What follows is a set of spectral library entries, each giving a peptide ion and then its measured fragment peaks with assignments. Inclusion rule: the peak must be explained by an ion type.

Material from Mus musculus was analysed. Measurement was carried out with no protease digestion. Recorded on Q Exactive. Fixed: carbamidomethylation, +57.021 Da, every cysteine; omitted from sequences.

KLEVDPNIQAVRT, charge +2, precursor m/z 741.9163
    101.108 | 2 (a1)
    102.055 | 3 (y1-H2O)
    224.175 | 2 (b2-H2O)
    242.186 | 4 (b2)
    276.167 | 2 (y2)
    353.217 | 3 (b3-H2O)
    371.228 | 4 (b3)
    442.301 | 2 (a4)
    446.272 | 2 (y4)
    470.295 | 4 (b4)
    574.332 | 4 (y5)
    585.323 | 15 (b5)
    898.508 | 80 (y8)
    1013.535 | 16 (y9)
    1112.603 | 11 (y10)
    1241.650 | 20 (y11)
    1354.730 | 10 (y12)
    1482.828 | 100 (precursor)
ID confidence: 99%

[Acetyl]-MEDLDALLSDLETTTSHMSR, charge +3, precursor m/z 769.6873
    104.053 | 18 (immonium M)
    146.063 | 37 (a1)
    174.058 | 41 (b1)
    185.128 | 7 (internal-AL)
    187.072 | 10 (internal-DA)
    189.087 | 14 (internal-TS)
    201.123 | 15 (internal-LS)
    217.082 | 5 (internal-ED-CO)
    227.065 | 19 (internal-ED-H2O)
    229.118 | 11 (internal-DL)
    245.076 | 50 (internal-ED)
    262.150 | 8 (y2)
    300.154 | 30 (internal-LDA)
    303.101 | 13 (b2)
    316.150 | 13 (internal-LSD)
    344.145 | 6 (internal-DLD)
    393.189 | 11 (y3)
    413.239 | 7 (internal-LDAL)
    415.178 | 10 (internal-DLDA)
    418.126 | 38 (b3)
    473.186 | 10 (internal-EDLD)
    530.247 | 9 (y4)
    531.204 | 15 (b4)
    617.281 | 16 (y5)
    646.240 | 10 (b5)
    717.272 | 8 (b6)
    718.329 | 19 (y6)
    819.373 | 23 (y7)
    920.422 | 61 (y8)
    1031.442 | 10 (y9-H2O)
    1049.465 | 45 (y9)
    1162.552 | 30 (y10)
    1277.582 | 28 (y11)
    1364.607 | 100 (y12)
    1477.688 | 71 (y13)
    1590.766 | 30 (y14)
    1661.812 | 17 (y15)
    1776.845 | 22 (y16)
    2004.925 | 16 (y18)
ID confidence: 99%

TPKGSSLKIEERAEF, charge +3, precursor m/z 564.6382
    102.055 | 7 (immonium E)
    120.081 | 21 (immonium F)
    166.086 | 11 (y1)
    171.113 | 18 (a2)
    173.129 | 7 (internal-SL-CO)
    199.108 | 12 (b2)
    201.123 | 14 (internal-SL)
    215.139 | 10 (internal-IE-CO)
    226.155 | 14 (internal-PK)
    243.132 | 8 (internal-IE)
    522.264 | 10 (y4)
    540.277 | 5 (b6-H2O)
    558.290 | 7 (b6)
    570.326 | 11 (internal-PKGSSL)
    643.378 | 5 (a7)
    651.308 | 32 (y5)
    653.362 | 9 (b7-H2O)
    671.372 | 31 (b7)
    683.352 | 26 (y12++)
    762.339 | 8 (y6-H2O)
    780.350 | 77 (y6)
    799.465 | 19 (b8)
    893.434 | 84 (y7)
    1021.533 | 29 (y8)
    1309.714 | 14 (b12-NH3)
    1347.694 | 11 (y12-H2O)
    1476.767 | 22 (y13-NH3)
    1493.791 | 100 (y13)
    1526.800 | 6 (b14)
    1590.847 | 54 (y14)
    1691.892 | 95 (precursor)
ID confidence: 99%

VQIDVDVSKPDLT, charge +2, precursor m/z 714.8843
    101.071 | 14 (immonium Q)
    102.055 | 12 (y1-H2O)
    211.107 | 31 (b2-NH3)
    228.134 | 100 (b2)
    326.171 | 15 (internal-PDL)
    330.128 | 14 (internal-DVD)
    401.203 | 11 (internal-VDVS)
    429.196 | 11 (internal-DVDV)
    443.214 | 13 (internal-IDVD)
    445.228 | 21 (y4)
    456.239 | 10 (b4)
    573.326 | 14 (y5)
    660.356 | 23 (y6)
    874.449 | 22 (y8)
    973.520 | 13 (y9)
    1088.545 | 24 (y10)
    1201.630 | 30 (y11)
    1311.674 | 13 (y12-H2O)
ID confidence: 99%

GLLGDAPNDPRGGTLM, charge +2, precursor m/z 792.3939
    143.118 | 8 (a2)
    150.058 | 3 (y1)
    171.113 | 10 (b2)
    212.103 | 2 (internal-PN)
    213.087 | 3 (internal-DP)
    227.175 | 2 (internal-LL)
    244.093 | 3 (internal-GDA)
    263.141 | 3 (y2)
    284.196 | 4 (b3)
    286.139 | 12 (internal-LGD)
    327.130 | 5 (internal-PND)
    329.181 | 3 (internal-GGTL)
    357.176 | 3 (internal-LGDA)
    438.236 | 4 (b5-H2O)
    456.248 | 2 (b5)
    499.288 | 5 (a6)
    509.273 | 3 (b6-H2O)
    527.282 | 6 (b6)
    582.335 | 2 (internal-PRGGTL)
    713.376 | 3 (y7-H2O)
    731.386 | 100 (y7)
    960.456 | 3 (y9)
    1057.508 | 54 (y10)
    1128.545 | 17 (y11)
    1243.573 | 4 (y12)
    1300.595 | 10 (y13)
ID confidence: 99%